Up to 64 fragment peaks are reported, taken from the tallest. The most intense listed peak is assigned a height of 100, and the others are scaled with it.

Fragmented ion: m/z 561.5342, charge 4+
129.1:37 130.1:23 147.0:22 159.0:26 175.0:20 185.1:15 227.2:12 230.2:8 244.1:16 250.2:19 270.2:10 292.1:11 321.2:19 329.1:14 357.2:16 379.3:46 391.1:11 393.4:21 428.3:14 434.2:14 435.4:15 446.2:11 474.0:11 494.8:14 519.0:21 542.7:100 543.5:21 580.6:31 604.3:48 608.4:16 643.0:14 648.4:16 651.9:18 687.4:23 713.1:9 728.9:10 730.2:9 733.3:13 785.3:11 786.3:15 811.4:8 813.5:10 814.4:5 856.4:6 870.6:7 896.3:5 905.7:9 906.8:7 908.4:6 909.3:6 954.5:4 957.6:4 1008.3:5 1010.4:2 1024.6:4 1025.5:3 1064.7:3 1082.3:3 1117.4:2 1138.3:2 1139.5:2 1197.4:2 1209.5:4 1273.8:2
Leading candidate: AHRLLGHWEDSAHDLAIACK (99%)
Calculated monoisotopic mass: 2242.1066 Da; Matched intensity: 54%; Bonds covered: 12 of 19
Ions assigned:
y1-H2O 129.1
y1 147.0
Imm-W 159.0
y2 250.2
y3 321.2
b7 2+ 393.4
y4 434.2
b14 3+ 542.7
b15 3+ 580.6
b16 3+ 604.3
b10 2+ 608.4
b11-H2O 2+ 643.0
b6 648.4
b11 2+ 651.9
b12 2+ 687.4
y13 2+ 730.2
y7 733.3
b7 785.3
b14 2+ 813.5
y8 870.6
b16 2+ 905.7
b8-NH3 954.5
y10-H2O 1010.4

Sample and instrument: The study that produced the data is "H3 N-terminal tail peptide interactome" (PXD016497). Material from Xenopus laevis was analysed. Digestion enzyme: trypsin. Recorded with HCD fragmentation (instrument: Orbitrap Fusion). Fragment m/z values are accurate only to about 0.5.